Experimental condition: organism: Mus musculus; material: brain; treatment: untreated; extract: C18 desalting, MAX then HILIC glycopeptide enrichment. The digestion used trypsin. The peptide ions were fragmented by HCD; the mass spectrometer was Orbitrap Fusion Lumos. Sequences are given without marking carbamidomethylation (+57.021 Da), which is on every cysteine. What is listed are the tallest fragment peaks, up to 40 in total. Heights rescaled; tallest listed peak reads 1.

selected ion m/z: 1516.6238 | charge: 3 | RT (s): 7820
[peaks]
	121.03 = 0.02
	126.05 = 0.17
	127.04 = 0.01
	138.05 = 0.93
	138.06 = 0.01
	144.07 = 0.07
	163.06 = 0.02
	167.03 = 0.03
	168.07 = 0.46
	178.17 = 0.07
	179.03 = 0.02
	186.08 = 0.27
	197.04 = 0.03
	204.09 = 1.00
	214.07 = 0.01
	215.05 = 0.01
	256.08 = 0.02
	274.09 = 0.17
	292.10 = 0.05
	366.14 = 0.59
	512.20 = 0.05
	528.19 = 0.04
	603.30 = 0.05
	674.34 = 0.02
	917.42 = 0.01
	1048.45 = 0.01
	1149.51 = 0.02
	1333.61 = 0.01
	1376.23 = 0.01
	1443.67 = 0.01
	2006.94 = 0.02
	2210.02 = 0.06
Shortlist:
#1 AVISMLNETMNEAPEETK carrying about 2540 Da of N-glycan of unsettled composition, taking the precursor as the M+1 isotope peak, probability 0.90
Observed mass: 4546.850 Da
Assignments: HexNAc fragment 138.05, HexNAc fragment 144.07, HexNAc-2H2O 168.07, HexNAc-H2O 186.08, HexNAc 204.09, HexHexNAc 366.14, HexHexNAcFuc 512.20, Hex2HexNAc 528.19, y5 603.30, y6 674.34, y8 917.42, y9 1048.45, y10 1149.51, b12 1333.61, Y0 2006.94, Y1 2210.02